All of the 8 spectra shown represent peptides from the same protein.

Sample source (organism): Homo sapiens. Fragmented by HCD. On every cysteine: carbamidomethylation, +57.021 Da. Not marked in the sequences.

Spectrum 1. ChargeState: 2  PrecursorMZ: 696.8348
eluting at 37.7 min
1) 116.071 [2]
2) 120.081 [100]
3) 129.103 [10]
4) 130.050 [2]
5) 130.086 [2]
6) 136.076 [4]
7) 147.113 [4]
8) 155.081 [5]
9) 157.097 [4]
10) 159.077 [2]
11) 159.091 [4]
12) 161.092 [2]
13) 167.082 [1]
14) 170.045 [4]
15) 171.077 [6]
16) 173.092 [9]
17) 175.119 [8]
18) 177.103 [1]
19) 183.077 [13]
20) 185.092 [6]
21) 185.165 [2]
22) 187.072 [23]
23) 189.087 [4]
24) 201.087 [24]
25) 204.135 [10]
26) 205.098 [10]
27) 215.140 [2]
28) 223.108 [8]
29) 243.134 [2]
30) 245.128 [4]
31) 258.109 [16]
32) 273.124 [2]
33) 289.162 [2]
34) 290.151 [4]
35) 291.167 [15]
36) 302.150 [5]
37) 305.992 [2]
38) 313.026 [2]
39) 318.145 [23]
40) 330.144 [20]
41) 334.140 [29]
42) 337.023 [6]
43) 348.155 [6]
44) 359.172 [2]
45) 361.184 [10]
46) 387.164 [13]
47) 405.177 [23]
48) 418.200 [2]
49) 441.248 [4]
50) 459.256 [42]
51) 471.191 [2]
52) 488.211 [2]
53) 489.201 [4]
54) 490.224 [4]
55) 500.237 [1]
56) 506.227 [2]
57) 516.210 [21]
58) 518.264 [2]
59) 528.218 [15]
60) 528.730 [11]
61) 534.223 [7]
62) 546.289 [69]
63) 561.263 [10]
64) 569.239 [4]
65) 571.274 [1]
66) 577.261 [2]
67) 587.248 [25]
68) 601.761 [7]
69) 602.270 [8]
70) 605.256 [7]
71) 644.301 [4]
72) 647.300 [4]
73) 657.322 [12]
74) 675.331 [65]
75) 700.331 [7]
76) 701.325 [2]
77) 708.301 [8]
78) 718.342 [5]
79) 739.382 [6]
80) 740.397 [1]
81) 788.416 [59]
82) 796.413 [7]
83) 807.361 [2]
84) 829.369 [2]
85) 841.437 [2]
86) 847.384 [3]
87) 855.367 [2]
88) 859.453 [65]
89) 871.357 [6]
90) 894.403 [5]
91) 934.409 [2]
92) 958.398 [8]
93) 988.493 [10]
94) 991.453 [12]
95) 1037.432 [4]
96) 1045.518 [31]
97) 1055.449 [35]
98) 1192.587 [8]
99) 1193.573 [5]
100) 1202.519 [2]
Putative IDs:
- EAFGEALQ[Deamidated]SPASGK (high)
Marked peaks:
y1 147.11
y2 204.14
y3 291.17
y5 459.26
y6 546.29
y7 675.33
y8 788.42
y9 859.45
y10 988.49
y11 1045.52
y12 1192.59
b2 201.09
b3 348.16
b4 405.18
b5 534.22
b6 605.26
b7 718.34
b8 847.38
b9 934.41
y1-18 129.10
y1-17 130.09
y5-18 441.25
y7-18 657.32
y9-18 841.44
b2-18 183.08
b3-18 330.14
b4-18 387.16
b5-18 516.21
b6-18 587.25
b7-18 700.33
b8-18 829.37
a2 173.09
a5 506.23
a6 577.26
int(SP-28) 157.10
int(AS) 159.08
int(SP-18) 167.08
int(FG-28) 177.10
int(SP) 185.09
int(GE) 187.07
int(FG) 205.10
int(LQ[Deamidated]-28) 215.14
int(LQ[Deamidated]) 243.13
int(GEA) 258.11
int(FGE) 334.14
Imm-F 120.08
Another precursor seems to contribute: STFPSYM[Oxidation]AEGER [z=2] - y1 175.12, b2 189.09, y3 361.18, y4 490.22, y5 561.26, y6 708.30, y7 871.36, y8 958.40, y9 1055.45, y10 1202.52

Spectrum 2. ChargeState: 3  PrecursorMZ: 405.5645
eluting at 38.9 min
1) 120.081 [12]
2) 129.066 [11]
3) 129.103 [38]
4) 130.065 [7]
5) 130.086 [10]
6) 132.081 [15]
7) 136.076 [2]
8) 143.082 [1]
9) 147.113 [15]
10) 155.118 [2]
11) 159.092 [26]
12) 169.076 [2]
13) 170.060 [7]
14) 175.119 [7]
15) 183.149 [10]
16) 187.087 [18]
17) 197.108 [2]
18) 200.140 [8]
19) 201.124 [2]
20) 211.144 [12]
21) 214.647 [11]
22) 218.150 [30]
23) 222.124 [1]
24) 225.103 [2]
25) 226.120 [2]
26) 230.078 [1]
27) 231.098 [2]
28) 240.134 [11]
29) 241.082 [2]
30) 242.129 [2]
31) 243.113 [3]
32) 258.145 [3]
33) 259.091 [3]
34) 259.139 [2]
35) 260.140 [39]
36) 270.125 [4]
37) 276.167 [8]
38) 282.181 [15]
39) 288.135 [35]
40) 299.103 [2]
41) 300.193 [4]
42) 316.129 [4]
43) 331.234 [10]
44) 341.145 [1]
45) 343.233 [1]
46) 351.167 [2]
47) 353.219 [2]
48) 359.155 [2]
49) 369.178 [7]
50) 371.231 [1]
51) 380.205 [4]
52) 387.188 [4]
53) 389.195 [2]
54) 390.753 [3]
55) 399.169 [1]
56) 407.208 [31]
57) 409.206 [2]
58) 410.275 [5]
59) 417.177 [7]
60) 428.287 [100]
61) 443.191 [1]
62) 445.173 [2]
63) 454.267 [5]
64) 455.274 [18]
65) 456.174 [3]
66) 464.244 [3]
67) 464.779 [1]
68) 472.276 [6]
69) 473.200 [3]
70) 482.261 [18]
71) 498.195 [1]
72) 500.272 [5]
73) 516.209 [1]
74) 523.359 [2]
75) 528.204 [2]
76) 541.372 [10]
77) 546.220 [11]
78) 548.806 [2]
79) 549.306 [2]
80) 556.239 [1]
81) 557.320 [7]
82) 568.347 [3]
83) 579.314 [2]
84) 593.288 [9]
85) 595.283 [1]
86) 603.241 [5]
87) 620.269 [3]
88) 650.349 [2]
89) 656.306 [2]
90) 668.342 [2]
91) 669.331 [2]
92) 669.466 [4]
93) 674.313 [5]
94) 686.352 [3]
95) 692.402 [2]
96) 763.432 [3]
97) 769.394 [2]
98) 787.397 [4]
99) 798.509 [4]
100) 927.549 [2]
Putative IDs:
- TWEEKIPLAK (high)
Marked peaks:
y1 147.11
y2 218.15
y3 331.23
y4 428.29
y4^2 214.65
y5 541.37
y6 669.47
y7 798.51
y8 927.55
y9^2 557.32
b2 288.14
b3 417.18
b4 546.22
b5 674.31
b6 787.40
y1-18 129.10
y1-17 130.09
y2-18 200.14
y2-17 201.12
y4-18 410.28
y7-18^2 390.75
y8-18^2 455.27
y9-17^2 548.81
b2-18 270.13
b3-18 399.17
b5-18 656.31
b6-18 769.39
a2 260.14
int(IP-28) 183.15
int(IP) 211.14
int(EE-28) 231.10
int(EK-18) 240.13
int(EE-18) 241.08
int(EK) 258.15
int(EE) 259.09
int(PLA) 282.18
int(WE) 316.13
int(EKI-18) 353.22
int(EEK-18) 369.18
int(EKI) 371.23
int(EEK) 387.19
int(WEE) 445.17
int(EEKI) 500.27
Imm-W 159.09
y9-17^2 13C 549.31

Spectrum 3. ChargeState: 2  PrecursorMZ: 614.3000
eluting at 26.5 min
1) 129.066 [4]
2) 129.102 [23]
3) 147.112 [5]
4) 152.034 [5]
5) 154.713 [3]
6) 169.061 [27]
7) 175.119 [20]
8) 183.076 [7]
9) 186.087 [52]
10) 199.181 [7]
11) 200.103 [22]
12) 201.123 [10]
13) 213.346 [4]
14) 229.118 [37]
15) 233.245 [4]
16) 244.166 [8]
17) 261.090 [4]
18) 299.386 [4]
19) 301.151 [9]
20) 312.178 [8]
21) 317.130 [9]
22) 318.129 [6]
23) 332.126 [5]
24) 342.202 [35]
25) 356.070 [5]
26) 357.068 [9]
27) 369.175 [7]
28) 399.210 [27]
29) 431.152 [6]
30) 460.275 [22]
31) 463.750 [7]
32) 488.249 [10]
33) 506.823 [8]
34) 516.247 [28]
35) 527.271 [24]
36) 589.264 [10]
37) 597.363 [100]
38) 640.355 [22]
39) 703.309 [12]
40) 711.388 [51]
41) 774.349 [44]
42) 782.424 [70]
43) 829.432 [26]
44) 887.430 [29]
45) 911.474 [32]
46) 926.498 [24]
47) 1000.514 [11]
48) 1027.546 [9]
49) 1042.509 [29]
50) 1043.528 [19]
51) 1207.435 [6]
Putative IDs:
- GQMEAALQSHR (high)
Marked peaks:
y1 175.12
y2 312.18
y3 399.21
y4 527.27
y5 640.36
y6 711.39
y7 782.42
y8 911.47
y9 1042.51
b2 186.09
b3 317.13
b2-17 169.06
int(MEA) 332.13

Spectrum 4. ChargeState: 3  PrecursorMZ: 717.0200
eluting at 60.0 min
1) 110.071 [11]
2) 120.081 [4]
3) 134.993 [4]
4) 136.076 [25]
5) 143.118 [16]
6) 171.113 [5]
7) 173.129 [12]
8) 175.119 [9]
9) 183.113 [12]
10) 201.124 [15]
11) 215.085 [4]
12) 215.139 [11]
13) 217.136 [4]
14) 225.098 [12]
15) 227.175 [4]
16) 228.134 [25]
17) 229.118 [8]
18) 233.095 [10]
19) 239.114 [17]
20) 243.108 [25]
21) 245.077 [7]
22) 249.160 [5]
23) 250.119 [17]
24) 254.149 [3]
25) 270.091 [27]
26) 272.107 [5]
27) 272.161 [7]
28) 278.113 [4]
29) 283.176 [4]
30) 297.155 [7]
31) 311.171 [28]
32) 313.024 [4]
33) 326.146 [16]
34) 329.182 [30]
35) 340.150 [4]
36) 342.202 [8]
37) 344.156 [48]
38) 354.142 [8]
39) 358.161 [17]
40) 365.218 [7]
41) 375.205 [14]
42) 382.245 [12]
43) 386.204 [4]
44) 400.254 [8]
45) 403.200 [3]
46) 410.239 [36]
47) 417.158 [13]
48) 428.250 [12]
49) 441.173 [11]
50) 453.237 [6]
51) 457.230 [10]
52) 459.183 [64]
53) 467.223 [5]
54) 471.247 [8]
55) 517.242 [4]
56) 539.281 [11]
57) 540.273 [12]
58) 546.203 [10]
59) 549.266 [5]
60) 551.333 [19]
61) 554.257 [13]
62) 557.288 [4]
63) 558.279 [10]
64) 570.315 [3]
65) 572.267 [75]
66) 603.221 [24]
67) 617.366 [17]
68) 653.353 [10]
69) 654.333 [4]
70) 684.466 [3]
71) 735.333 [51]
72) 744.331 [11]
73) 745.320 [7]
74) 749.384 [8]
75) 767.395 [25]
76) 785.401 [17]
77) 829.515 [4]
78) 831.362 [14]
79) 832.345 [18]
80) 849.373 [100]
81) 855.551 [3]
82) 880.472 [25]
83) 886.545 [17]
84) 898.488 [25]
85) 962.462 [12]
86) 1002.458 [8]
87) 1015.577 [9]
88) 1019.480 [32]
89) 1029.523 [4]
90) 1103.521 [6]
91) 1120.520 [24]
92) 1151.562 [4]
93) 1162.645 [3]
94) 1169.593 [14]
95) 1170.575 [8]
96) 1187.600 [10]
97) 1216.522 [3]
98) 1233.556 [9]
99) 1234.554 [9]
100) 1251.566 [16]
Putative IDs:
- GGLTVEDLIMTGINYLDTHS (high)
Marked peaks:
y2 243.11
y3 344.16
y4 459.18
y5 572.27
y6 735.33
y7 849.37
y8 962.46
y9 1019.48
y10 1120.52
y11 1251.57
b3 228.13
b4 329.18
b5 428.25
b6 557.29
b8 785.40
b9 898.49
b10 1029.52
b12 1187.60
y2-18 225.10
y3-18 326.15
y4-18 441.17
y5-18 554.26
y7-18 831.36
y7-17 832.35
y9-17 1002.46
y11-18 1233.56
b4-18 311.17
b5-18 410.24
b6-18 539.28
b8-18 767.40
b9-18 880.47
b12-18 1169.59
a5 400.25
int(GL-28) 143.12
int(GL) 171.11
int(TV-28) 173.13
int(TV-18) 183.11
int(TV) 201.12
int(MT-18) 215.09
int(LT) 215.14
int(LI) 227.18
int(VE) 229.12
int(MT) 233.10
int(TH) 239.11
int(ED) 245.08
int(NY-28) 250.12
int(GLT-18) 254.15
int(GLT) 272.16
int(NY) 278.11
int(EDL-18) 340.15
int(DLI) 342.20
int(DTH) 354.14
int(EDL) 358.16
int(TGIN) 386.20
int(IMTG) 403.20
int(VEDL) 457.23
int(LDTH) 467.22
int(EDLI) 471.25
Imm-H 110.07
Imm-Y 136.08
y11-18 13C 1234.55

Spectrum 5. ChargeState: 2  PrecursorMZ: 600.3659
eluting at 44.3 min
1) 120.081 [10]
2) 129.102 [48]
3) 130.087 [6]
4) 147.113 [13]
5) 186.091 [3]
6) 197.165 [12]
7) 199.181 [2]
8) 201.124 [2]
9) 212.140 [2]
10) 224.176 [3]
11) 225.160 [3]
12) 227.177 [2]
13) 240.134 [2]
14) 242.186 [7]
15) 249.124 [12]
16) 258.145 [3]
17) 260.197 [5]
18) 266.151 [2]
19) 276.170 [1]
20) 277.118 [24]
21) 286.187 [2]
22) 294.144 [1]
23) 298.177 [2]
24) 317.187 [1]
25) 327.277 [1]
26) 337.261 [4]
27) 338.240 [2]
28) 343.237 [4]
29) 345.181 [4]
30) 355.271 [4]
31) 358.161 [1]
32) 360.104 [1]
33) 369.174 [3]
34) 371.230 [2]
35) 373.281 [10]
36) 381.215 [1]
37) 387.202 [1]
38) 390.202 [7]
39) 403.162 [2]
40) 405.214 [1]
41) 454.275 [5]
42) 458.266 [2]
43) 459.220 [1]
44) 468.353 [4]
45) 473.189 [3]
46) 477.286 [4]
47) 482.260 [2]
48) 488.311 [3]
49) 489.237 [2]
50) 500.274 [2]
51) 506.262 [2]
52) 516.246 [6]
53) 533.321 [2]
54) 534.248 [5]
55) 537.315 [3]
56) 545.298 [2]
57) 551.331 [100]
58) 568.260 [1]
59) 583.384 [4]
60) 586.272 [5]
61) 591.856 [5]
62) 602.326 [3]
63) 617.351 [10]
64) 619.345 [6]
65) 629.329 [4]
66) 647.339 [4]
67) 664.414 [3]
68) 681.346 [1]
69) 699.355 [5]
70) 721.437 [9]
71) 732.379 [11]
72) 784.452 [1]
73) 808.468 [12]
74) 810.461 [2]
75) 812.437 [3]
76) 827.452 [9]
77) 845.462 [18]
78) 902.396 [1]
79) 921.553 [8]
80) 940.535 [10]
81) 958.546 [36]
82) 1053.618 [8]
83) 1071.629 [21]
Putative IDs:
- KLLLDEDLIK (high)
Marked peaks:
y1 147.11
y2 260.20
y3 373.28
y4 488.31
y5 617.35
y6 732.38
y7 845.46
y8 958.55
y9 1071.63
b2 242.19
b3 355.27
b4 468.35
b5 583.38
b7 827.45
b8 940.54
b9 1053.62
y1-18 129.10
y1-17 130.09
b2-18 224.18
b2-17 225.16
b3-18 337.26
b3-17 338.24
a3 327.28
prec-17^2 591.86
int(LDE) 358.16
int(DED) 360.10
int(LDED) 473.19

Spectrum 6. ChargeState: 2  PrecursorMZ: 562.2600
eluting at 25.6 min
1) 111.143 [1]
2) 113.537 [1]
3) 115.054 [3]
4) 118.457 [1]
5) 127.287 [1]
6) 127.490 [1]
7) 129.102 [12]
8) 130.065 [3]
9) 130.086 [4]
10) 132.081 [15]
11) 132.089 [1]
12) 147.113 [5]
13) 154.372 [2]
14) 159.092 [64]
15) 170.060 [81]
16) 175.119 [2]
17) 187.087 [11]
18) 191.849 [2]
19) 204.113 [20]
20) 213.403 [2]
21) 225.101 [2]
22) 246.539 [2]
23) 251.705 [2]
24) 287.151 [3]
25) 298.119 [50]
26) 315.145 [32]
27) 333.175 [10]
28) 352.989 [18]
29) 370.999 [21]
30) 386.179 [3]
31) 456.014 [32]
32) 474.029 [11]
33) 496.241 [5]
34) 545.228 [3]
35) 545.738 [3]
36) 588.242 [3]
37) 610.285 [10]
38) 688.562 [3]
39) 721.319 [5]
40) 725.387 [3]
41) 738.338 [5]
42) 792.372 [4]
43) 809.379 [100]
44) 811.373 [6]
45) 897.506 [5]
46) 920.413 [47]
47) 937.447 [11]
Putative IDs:
- WQAQNYGEK (high)
Marked peaks:
y1 147.11
y3 333.18
y4 496.24
y5 610.29
y6 738.34
y7 809.38
y8 937.45
b2 315.15
b3 386.18
y1-18 129.10
y1-17 130.09
y6-17 721.32
y8-17 920.41
b2-17 298.12
a2 287.15
Imm-W 159.09

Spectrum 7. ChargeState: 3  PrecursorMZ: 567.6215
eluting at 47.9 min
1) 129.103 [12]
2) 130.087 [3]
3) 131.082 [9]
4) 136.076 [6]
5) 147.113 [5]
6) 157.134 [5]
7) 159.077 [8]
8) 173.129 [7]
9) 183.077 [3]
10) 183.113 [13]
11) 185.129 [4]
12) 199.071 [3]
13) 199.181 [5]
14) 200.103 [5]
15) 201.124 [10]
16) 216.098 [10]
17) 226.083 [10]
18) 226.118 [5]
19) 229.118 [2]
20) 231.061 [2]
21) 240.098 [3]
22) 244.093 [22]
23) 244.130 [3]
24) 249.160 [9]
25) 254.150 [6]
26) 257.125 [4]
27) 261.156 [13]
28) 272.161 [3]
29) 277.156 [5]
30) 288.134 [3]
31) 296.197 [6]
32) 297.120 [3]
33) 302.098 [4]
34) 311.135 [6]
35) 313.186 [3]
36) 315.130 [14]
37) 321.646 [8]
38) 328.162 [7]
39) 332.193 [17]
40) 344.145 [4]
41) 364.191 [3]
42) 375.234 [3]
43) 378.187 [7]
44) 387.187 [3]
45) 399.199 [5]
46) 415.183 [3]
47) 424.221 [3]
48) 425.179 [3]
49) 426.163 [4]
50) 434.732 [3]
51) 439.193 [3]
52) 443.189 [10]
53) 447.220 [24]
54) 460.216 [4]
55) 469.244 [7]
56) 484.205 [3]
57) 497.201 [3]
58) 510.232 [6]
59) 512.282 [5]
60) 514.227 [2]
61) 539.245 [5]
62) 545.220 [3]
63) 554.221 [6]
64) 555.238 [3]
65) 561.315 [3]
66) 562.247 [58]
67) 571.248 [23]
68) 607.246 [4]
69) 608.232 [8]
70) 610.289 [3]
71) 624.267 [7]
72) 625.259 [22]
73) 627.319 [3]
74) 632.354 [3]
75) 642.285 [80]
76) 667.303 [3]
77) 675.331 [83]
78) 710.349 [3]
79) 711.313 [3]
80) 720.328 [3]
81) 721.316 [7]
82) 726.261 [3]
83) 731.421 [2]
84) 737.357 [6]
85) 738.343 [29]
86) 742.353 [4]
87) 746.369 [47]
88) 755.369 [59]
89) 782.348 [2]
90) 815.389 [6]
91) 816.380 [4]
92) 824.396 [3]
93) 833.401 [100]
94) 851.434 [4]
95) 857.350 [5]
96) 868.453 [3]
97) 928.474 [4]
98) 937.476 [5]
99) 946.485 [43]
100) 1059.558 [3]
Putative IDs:
- NEAQQAIISALDDANK (high)
Marked peaks:
y1 147.11
y2 261.16
y2^2 131.08
y3 332.19
y4 447.22
y5 562.25
y6 675.33
y7 746.37
y8 833.40
y9 946.49
b2 244.09
b3 315.13
b4 443.19
b5 571.25
b6 642.29
b7 755.37
b8 868.45
y1-18 129.10
y1-17 130.09
y2-17 244.13
y5-17 545.22
y8-18 815.39
y8-17 816.38
y9-18 928.47
b2-18 226.08
b3-18 297.12
b4-18 425.18
b4-17 426.16
b5-17 554.22
b6-17 625.26
b7-18 737.36
b7-17 738.34
b8-17 851.43
b9-18 937.48
a2 216.10
int(AI-28) 157.13
int(SA) 159.08
int(IS-28) 173.13
int(IS-18) 183.11
int(AI) 185.13
int(AQ) 200.10
int(IS) 201.12
int(LD) 229.12
int(DD) 231.06
int(ISA-18) 254.15
int(QQ) 257.13
int(ISA) 272.16
int(DDA) 302.10
int(QAI) 313.19
int(AQQ) 328.16
int(LDD) 344.15
int(SALD) 387.19
int(AQQA) 399.20
int(ALDD) 415.18

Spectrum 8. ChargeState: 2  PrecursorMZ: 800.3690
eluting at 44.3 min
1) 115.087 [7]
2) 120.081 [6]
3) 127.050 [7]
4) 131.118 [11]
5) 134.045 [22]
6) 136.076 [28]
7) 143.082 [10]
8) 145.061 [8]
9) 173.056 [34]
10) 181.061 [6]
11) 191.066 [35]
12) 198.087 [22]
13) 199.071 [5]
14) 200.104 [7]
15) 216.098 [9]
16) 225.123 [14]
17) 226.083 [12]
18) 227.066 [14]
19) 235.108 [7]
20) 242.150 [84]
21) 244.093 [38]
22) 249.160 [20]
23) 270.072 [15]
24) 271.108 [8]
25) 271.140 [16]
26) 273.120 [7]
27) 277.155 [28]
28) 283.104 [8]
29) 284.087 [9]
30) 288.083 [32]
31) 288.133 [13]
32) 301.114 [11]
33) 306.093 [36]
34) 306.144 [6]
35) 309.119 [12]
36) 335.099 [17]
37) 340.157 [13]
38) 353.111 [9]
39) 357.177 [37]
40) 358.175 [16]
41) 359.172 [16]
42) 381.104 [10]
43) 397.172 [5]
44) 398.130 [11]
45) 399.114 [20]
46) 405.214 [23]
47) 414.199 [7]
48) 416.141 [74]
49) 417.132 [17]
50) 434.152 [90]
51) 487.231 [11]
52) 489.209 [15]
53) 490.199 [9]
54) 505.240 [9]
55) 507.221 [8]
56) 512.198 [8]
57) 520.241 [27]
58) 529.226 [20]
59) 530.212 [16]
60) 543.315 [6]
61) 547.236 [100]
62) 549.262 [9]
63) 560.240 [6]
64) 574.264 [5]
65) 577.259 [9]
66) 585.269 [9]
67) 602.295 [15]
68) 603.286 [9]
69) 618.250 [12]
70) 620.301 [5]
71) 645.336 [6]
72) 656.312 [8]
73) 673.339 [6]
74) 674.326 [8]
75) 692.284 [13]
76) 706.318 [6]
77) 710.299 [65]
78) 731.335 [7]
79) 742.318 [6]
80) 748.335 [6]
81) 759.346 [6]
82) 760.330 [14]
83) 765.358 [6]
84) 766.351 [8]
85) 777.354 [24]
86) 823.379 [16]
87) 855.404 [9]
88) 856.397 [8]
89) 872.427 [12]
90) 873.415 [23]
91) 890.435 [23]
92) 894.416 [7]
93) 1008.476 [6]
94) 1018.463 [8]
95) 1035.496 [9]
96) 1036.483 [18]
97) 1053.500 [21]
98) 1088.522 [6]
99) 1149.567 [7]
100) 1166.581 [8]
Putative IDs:
- AAQSFSNALYLQDGD (high)
Marked peaks:
y1 134.05
y2 191.07
y3 306.09
y4 434.15
y5 547.24
y6 710.30
y7 823.38
y8 894.42
b2 143.08
b3 271.14
b4 358.18
b5 505.24
b7 706.32
b8 777.35
b9 890.44
b10 1053.50
b11 1166.58
y2-18 173.06
y3-18 288.08
y4-18 416.14
y5-18 529.23
y5-17 530.21
y6-18 692.28
b5-18 487.23
b6-18 574.26
b8-18 759.35
b8-17 760.33
b9-18 872.43
b9-17 873.42
b10-18 1035.50
b10-17 1036.48
b11-17 1149.57
a2 115.09
int(QS-18) 198.09
int(AQ) 200.10
int(QS) 216.10
int(SF) 235.11
int(LQ) 242.15
int(QD) 244.09
int(LY-28) 249.16
int(SNA) 273.12
int(LY) 277.16
int(QDG) 301.11
int(LQD) 357.18
int(YLQ) 405.21
int(LQDG) 414.20
int(YLQD) 520.24
Imm-F 120.08
Imm-Y 136.08

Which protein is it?
Outer dynein arm-docking complex subunit 4 (ODAD4, Q96NG3).

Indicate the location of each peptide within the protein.
AAQSFSNALYLQDGD (32-46), KLLLDEDLIK (203-212), GGLTVEDLIMTGINYLDTHS (217-236), GQMEAALQSHR (334-344), TWEEKIPLAK (382-391), WQAQNYGEK (414-422), NEAQQAIISALDDANK (473-488), EAFGEALQSPASGK (553-566).

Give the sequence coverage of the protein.
16%, that is 105 of 672 residues.